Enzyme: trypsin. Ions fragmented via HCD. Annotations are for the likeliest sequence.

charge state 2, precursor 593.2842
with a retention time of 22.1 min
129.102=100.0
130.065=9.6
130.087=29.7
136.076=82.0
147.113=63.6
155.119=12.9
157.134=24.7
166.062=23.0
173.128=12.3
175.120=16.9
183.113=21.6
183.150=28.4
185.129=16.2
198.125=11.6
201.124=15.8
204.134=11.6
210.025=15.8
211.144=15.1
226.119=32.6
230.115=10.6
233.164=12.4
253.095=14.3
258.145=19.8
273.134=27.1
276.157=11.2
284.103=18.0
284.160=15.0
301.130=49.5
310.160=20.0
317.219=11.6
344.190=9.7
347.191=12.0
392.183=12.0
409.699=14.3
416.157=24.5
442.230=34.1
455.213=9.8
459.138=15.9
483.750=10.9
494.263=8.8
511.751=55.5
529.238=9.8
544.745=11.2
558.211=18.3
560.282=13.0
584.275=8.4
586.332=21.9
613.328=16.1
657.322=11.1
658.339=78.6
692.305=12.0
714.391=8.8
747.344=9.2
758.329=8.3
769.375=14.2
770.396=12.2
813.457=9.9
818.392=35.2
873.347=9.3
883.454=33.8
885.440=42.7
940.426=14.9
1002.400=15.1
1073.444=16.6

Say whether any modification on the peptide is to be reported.
None to report.

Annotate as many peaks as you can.
  147.113 y1+ +K
  276.157 y2+ +E
  347.191 y3+ +A
  494.263 y4+ +F
  657.322 y5+ +Y
  770.396 y6+ +I
  885.440 y7+ +D
  511.751 y8++ +H
  301.130 b2+ +YH
  416.157 b3+ +D
  529.238 b4+ +I
  692.305 b5+ +Y
  129.102 y1-H2O+
  130.087 y1-NH3+
  258.145 y2-H2O+
  273.134 a2+
  584.275 parent-H2O++
  392.183 internal DIY
  136.076 imm Y

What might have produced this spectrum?
#1 YHDIYFAEK (0.99)

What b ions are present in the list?
b2, b3, b4 and b5.

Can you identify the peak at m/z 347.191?
The peak at m/z 347.191 comes from y3+, that is, the last 3 residues (AEK), charge 1+.

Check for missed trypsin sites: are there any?
None.